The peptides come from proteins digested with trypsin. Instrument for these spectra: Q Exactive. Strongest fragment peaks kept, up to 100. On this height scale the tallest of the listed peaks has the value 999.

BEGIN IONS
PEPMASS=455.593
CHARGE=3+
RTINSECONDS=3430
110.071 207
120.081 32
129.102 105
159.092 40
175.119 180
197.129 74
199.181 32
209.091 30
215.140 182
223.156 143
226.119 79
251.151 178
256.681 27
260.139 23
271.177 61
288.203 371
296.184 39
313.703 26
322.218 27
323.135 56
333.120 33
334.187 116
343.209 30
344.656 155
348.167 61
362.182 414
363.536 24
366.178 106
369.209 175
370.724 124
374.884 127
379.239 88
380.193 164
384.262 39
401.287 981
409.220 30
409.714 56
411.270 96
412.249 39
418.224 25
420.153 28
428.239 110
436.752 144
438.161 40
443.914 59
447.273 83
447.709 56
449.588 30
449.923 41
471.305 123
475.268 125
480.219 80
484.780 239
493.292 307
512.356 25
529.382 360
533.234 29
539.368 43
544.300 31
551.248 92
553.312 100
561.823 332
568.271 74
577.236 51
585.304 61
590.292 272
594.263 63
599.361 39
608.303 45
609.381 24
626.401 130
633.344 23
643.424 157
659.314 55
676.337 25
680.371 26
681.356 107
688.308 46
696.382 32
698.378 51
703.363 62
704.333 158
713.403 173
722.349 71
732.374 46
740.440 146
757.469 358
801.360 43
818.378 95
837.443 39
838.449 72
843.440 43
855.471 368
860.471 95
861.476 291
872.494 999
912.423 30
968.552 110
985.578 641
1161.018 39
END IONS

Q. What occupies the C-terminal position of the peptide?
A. That is arginine (R).

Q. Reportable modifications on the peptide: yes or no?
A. No, none to report.

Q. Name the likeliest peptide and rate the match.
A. {"ELHLDNNKLLR": "99%"}

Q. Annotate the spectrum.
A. 110.071 (imm. H), 175.119 (y1), 215.140 (a2), 223.156 (LH-CO internal), 251.151 (LH internal), 256.681 (y4-NH3²⁺), 271.177 (y2-NH3), 288.203 (y2), 313.703 (y5-NH3²⁺), 322.218 (y5²⁺), 362.182 (b3-H2O), 366.178 (HLD internal), 370.724 (y6-NH3²⁺), 374.884 (y9³⁺), 379.239 (y6²⁺), 380.193 (b3), 384.262 (y3-NH3), 401.287 (y3), 428.239 (y7-NH3²⁺), 436.752 (y7²⁺), 449.588 (prec-H2O³⁺), 449.923 (prec-NH3³⁺), 475.268 (b4-H2O), 480.219 (HLDN internal), 484.780 (y8-NH3²⁺), 493.292 (y8²⁺), 512.356 (y4-NH3), 529.382 (y4), 553.312 (y9-NH3²⁺), 561.823 (y9²⁺), 590.292 (b5-H2O), 608.303 (b5), 626.401 (y5-NH3), 643.424 (y5), 704.333 (b6-H2O), 722.349 (b6), 740.440 (y6-NH3), 757.469 (y6), 818.378 (b7-H2O), 855.471 (y7-NH3), 872.494 (y7), 968.552 (y8-NH3), 985.578 (y8)